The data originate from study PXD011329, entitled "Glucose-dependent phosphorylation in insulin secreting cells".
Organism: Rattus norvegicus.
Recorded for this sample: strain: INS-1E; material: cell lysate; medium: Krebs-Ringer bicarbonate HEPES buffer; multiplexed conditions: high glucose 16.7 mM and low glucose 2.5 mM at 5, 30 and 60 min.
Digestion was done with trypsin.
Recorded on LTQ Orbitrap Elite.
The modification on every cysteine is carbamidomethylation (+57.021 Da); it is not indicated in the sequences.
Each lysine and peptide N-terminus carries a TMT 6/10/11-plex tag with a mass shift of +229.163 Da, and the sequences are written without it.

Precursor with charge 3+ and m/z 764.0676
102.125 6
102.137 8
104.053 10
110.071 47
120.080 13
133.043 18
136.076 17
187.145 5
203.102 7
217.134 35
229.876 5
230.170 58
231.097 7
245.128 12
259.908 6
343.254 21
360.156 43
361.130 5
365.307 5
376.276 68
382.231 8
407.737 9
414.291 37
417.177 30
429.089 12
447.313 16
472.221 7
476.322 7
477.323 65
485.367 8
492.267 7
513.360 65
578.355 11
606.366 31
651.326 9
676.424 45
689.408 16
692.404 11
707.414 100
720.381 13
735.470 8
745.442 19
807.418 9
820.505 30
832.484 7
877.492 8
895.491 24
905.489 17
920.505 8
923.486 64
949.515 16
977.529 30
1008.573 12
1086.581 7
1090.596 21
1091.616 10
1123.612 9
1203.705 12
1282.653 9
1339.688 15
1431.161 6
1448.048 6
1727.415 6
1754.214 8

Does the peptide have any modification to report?
The answer is no.

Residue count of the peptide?
The peptide is 16 residues long.

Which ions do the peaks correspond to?
y1+ (376.28) | y2+ (477.32) | y3+ (606.37) | y4+ (707.41) | y5+ (820.51) | b1+ (343.25) | b2+ (414.29) | b3+ (513.36) | b4+ (676.42) | b6+ (923.49) | y4-H2O+ (689.41) | b5-H2O+ (745.44) | a3+ (485.37) | a6+ (895.49) | TE-CO internal (203.10) | PF-CO internal (217.13) | TE internal (231.10) | PF internal (245.13) | PFD internal (360.16) | PFDG internal (417.18) | Imm-M (104.05) | Imm-F (120.08) | Imm-C(cam) (133.04) | Imm-Y (136.08) | cleaved tag (230.17)

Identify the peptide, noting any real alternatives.
IAVYSCPFDGMITETK
Confidence in the match: very high, 99%

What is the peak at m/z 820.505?
m/z 820.505 = y5+; the last 5 residues (ITETK), charge 1+.

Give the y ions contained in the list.
y1, y2, y3, y4 and y5.

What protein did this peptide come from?
T-complex protein 1 subunit theta (Cct8, D4ACB8), residues 239 to 254.

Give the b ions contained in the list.
b1, b2, b3, b4 and b6.